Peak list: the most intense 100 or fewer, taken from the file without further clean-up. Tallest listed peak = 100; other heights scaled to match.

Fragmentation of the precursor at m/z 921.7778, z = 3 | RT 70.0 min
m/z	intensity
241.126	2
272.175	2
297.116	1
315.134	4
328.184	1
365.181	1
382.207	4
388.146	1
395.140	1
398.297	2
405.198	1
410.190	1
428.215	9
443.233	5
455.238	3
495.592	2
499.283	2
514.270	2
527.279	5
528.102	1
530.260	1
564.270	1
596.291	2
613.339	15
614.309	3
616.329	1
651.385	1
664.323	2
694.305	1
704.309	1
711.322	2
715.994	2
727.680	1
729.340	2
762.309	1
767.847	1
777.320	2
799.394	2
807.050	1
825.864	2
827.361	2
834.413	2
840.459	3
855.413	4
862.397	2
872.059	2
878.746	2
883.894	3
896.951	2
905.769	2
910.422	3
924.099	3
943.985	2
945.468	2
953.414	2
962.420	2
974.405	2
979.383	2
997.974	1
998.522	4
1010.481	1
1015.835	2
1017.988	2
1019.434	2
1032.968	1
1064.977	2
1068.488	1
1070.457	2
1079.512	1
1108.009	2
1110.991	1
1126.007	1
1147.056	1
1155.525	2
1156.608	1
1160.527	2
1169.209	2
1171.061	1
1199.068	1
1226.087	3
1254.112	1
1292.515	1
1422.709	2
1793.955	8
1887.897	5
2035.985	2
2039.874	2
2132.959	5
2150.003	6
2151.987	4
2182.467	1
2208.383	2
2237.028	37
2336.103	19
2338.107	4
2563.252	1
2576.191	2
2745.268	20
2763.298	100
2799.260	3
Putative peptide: EAGGIVSDFTGGHNYM[Oxidation]LTGNIVAGNPR
Posterior probability: 99%
Modified residues: oxidation on M16
Formula: C118H183N35O40S
Matched intensity: 61%
Bond coverage: 14 of 26
Source protein: Nus factor SuhB (suhB, P0ADG6)
Residues: 222-248
Ions assigned: y2 at 272.18 | b4-H2O at 297.12 | b4 at 315.13 | b5 at 428.22 | y4 at 443.23 | a6 at 499.28 | y5 at 514.27 | b6 at 527.28 | b7-H2O at 596.29 | y6 at 613.34 | b7 at 614.31 | b8-H2O at 711.32 | b8 at 729.34 | y8 at 840.46 | b19-H2O++ at 953.41 | b19++ at 962.42 | y10 at 998.52 | y19++ at 1017.99 | b20++ at 1019.43 | y18 at 1887.90 | b21-H2O at 2132.96 | y20 at 2150.00 | y21 at 2237.03 | y22 at 2336.10 | y25 at 2563.25 | parent at 2763.30

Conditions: Sample source (organism): Escherichia coli. Experimental condition: run type: fraction series; extract: tryptic digest, SCX StageTip fractionation; fraction: SCX fraction 1. The protease used was trypsin. Instrument used: timsTOF Pro.